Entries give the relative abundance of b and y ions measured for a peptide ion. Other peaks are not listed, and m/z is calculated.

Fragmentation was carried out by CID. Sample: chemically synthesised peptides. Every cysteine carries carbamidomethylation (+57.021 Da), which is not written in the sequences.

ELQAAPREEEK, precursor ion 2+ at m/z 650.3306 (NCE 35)
[
276.155 / 103 "y2"
371.193 / 103 "b3"
442.230 / 69 "b4"
465.238 / 69 "y8(2+)"
513.267 / 103 "b5"
529.267 / 482 "y9(2+)"
577.278 / 34 "b10(2+)"
585.809 / 241 "y10(2+)"
610.320 / 69 "b6"
690.342 / 34 "y5"
787.394 / 999 "y6"
858.432 / 482 "y7"
895.463 / 103 "b8"
929.469 / 517 "y8"
1024.506 / 241 "b9"
1057.527 / 103 "y9"
1153.548 / 241 "b10"
]

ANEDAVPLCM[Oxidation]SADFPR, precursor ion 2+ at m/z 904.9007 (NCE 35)
[
272.172 / 10 "y2"
419.240 / 30 "y3"
430.157 / 20 "b4"
501.194 / 30 "b5"
556.747 / 10 "y9(2+)"
600.262 / 180 "b6"
605.304 / 40 "y5"
654.807 / 10 "y11(2+)"
692.336 / 20 "y6"
810.399 / 10 "b8"
812.361 / 10 "y14(2+)"
839.372 / 20 "y7"
999.402 / 30 "y8"
1209.539 / 999 "y10"
1308.608 / 40 "y11"
1390.561 / 20 "b13"
1537.630 / 20 "b14"
]

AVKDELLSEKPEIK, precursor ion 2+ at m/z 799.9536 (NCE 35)
[
260.197 / 170 "y2"
299.208 / 20 "b3"
385.226 / 10 "b7(2+)"
389.239 / 20 "y3"
414.235 / 150 "b4"
428.742 / 20 "b8(2+)"
472.277 / 20 "y8(2+)"
486.292 / 879 "y4"
528.819 / 20 "y9(2+)"
543.277 / 130 "b5"
557.311 / 20 "b10(2+)"
593.340 / 30 "y10(2+)"
614.387 / 539 "y5"
650.853 / 110 "y11(2+)"
656.361 / 300 "b6"
670.359 / 80 "b12(2+)"
714.901 / 959 "y12(2+)"
726.901 / 180 "b13(2+)"
743.430 / 230 "y6"
764.435 / 110 "y13(2+)"
769.445 / 589 "b7"
830.462 / 999 "y7"
856.477 / 160 "b8"
943.546 / 799 "y8"
985.520 / 480 "b9"
1056.630 / 400 "y9"
1113.615 / 619 "b10"
1185.672 / 320 "y10"
1210.668 / 20 "b11"
1300.699 / 450 "y11"
1339.710 / 430 "b12"
1428.794 / 70 "y12"
1452.794 / 170 "b13"
]

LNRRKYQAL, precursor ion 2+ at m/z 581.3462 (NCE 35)
[
270.672 / 10 "b4(2+)"
334.719 / 70 "b5(2+)"
384.235 / 30 "b3"
416.251 / 20 "b6(2+)"
467.783 / 60 "y7(2+)"
480.280 / 160 "b7(2+)"
494.261 / 30 "y4"
515.799 / 100 "b8(2+)"
524.804 / 999 "y8(2+)"
540.336 / 60 "b4"
622.356 / 70 "y5"
668.431 / 20 "b5"
778.457 / 50 "y6"
]

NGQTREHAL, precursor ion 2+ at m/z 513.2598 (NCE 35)
[
203.139 / 70 "y2"
279.143 / 10 "b5(2+)"
300.130 / 250 "b3"
340.198 / 50 "y3"
401.178 / 10 "b4"
412.194 / 519 "b7(2+)"
427.728 / 40 "y7(2+)"
447.712 / 999 "b8(2+)"
456.238 / 440 "y8(2+)"
469.241 / 70 "y4"
557.279 / 40 "b5"
625.342 / 50 "y5"
686.322 / 80 "b6"
726.389 / 220 "y6"
823.381 / 120 "b7"
854.448 / 10 "y7"
894.418 / 30 "b8"
]

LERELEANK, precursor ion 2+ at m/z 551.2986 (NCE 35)
[
243.134 / 40 "b2"
261.156 / 120 "y2"
332.193 / 360 "y3"
385.706 / 10 "b6(2+)"
399.235 / 50 "b3"
421.224 / 40 "b7(2+)"
430.235 / 320 "y7(2+)"
461.235 / 80 "y4"
478.246 / 30 "b8(2+)"
494.757 / 40 "y8(2+)"
528.278 / 120 "b4"
574.320 / 70 "y5"
641.362 / 220 "b5"
703.362 / 60 "y6"
770.404 / 999 "b6"
841.441 / 599 "b7"
859.463 / 50 "y7"
955.484 / 539 "b8"
]

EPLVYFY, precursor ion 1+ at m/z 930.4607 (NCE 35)
[
329.150 / 62 "y2"
340.187 / 37 "b3"
439.255 / 185 "b4"
492.213 / 111 "y3"
591.281 / 136 "y4"
602.318 / 370 "b5"
704.365 / 49 "y5"
749.387 / 999 "b6"
801.418 / 25 "y6"
]

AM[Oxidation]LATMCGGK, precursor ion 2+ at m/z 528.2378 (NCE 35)
[
219.080 / 260 "b2"
261.156 / 40 "y3"
332.164 / 250 "b3"
403.201 / 160 "b4"
419.202 / 10 "y8(2+)"
421.186 / 90 "y4"
492.719 / 120 "y9(2+)"
504.249 / 50 "b5"
552.227 / 130 "y5"
635.289 / 30 "b6"
653.275 / 460 "y6"
724.312 / 659 "y7"
795.320 / 30 "b7"
837.396 / 999 "y8"
909.363 / 10 "b9"
]

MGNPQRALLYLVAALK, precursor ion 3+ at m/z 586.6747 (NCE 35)
[
189.069 / 20 "b2"
260.197 / 50 "y2"
303.112 / 70 "b3"
307.715 / 10 "y6(2+)"
331.234 / 150 "y3"
342.666 / 80 "b6(2+)"
378.185 / 90 "b7(2+)"
389.247 / 180 "y7(2+)"
400.165 / 30 "b4"
402.271 / 250 "y4"
434.727 / 769 "b8(2+)"
445.789 / 150 "y8(2+)"
491.269 / 989 "b9(2+)"
501.340 / 579 "y5"
502.331 / 150 "y9(2+)"
528.224 / 40 "b5"
537.850 / 40 "y10(2+)"
572.800 / 799 "b10(2+)"
614.424 / 500 "y6"
615.900 / 90 "y11(2+)"
629.342 / 310 "b11(2+)"
678.876 / 280 "b12(2+)"
679.930 / 90 "y12(2+)"
684.325 / 90 "b6"
714.395 / 270 "b13(2+)"
728.456 / 599 "y13(2+)"
749.914 / 140 "b14(2+)"
755.362 / 60 "b7"
777.487 / 999 "y7"
785.477 / 250 "y14(2+)"
806.456 / 170 "b15(2+)"
813.988 / 420 "y15(2+)"
868.446 / 160 "b8"
890.571 / 440 "y8"
981.530 / 130 "b9"
1003.655 / 30 "y9"
1074.692 / 20 "y10"
1144.593 / 20 "b10"
]

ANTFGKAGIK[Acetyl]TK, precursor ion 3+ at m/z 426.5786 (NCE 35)
[
186.087 / 170 "b2"
248.160 / 10 "y2"
287.135 / 80 "b3"
294.689 / 20 "y5(2+)"
330.208 / 40 "y6(2+)"
345.682 / 10 "b7(2+)"
418.266 / 80 "y3"
422.766 / 50 "y8(2+)"
496.300 / 330 "y9(2+)"
531.350 / 40 "y4"
546.824 / 999 "y10(2+)"
588.372 / 40 "y5"
603.846 / 60 "y11(2+)"
659.409 / 50 "y6"
]

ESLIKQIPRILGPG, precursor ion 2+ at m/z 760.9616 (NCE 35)
[
330.166 / 80 "b3"
443.250 / 70 "b4"
533.324 / 20 "b9(2+)"
539.840 / 180 "y10(2+)"
571.345 / 30 "b5"
589.866 / 50 "b10(2+)"
596.382 / 120 "y11(2+)"
612.383 / 30 "y6"
646.408 / 190 "b11(2+)"
652.924 / 70 "y12(2+)"
674.919 / 120 "b12(2+)"
696.440 / 120 "y13(2+)"
699.404 / 130 "b6"
709.436 / 999 "y7"
723.446 / 30 "b13(2+)"
812.488 / 210 "b7"
822.520 / 460 "y8"
909.540 / 10 "b8"
950.578 / 709 "y9"
1065.641 / 20 "b9"
1078.673 / 380 "y10"
1178.726 / 40 "b10"
1191.757 / 40 "y11"
1291.810 / 40 "b11"
1348.831 / 40 "b12"
]

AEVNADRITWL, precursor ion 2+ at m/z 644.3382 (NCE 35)
[
201.087 / 35 "b2"
300.155 / 35 "b3"
318.181 / 372 "y2"
414.198 / 23 "b4"
419.229 / 128 "y3"
485.235 / 93 "b5"
494.764 / 23 "y8(2+)"
532.313 / 58 "y4"
544.298 / 186 "y9(2+)"
578.791 / 999 "b10(2+)"
600.262 / 46 "b6"
608.820 / 35 "y10(2+)"
688.414 / 35 "y5"
756.363 / 105 "b7"
803.441 / 151 "y6"
869.448 / 453 "b8"
874.478 / 70 "y7"
970.495 / 964 "b9"
988.521 / 151 "y8"
1087.589 / 58 "y9"
1156.575 / 46 "b10"
]